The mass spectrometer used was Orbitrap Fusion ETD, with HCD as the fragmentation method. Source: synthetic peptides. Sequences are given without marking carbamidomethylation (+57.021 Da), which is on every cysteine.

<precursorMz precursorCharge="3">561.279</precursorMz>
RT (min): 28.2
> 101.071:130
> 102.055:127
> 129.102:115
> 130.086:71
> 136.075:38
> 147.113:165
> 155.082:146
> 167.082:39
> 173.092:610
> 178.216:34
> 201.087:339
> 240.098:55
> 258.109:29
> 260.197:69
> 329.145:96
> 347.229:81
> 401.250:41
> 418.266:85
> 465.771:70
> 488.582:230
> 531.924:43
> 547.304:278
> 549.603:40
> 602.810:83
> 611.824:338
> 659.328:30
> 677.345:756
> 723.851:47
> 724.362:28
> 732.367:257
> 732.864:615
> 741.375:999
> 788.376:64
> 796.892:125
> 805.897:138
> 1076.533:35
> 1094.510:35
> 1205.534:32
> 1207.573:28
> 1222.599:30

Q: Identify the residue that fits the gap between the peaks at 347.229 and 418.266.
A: It works out to 71.037, which fits alanine (A) (residue mass 71.037).

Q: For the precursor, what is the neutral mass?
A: Neutral mass: 1680.815 Da; formula: (m/z − 1.00728) × 3.

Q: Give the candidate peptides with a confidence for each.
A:
#1 AEQMEYERQVASLK (high, 99%)

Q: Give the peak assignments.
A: 101.071 [imm. Q] | 102.055 [imm. E] | 129.102 [y1-H2O] | 130.086 [y1-NH3] | 136.075 [imm. Y] | 147.113 [y1] | 173.092 [a2] | 201.087 [b2] | 240.098 [internal EQ-H2O] | 258.109 [internal EQ] | 260.197 [y2] | 329.145 [b3] | 347.229 [y3] | 401.250 [y7²⁺] | 418.266 [y4] | 465.771 [y8²⁺] | 547.304 [y9²⁺] | 611.824 [y10²⁺] | 677.345 [y11²⁺] | 732.367 [y12-H2O²⁺] | 732.864 [y12-NH3²⁺] | 741.375 [y12²⁺] | 796.892 [y13-H2O²⁺] | 805.897 [y13²⁺]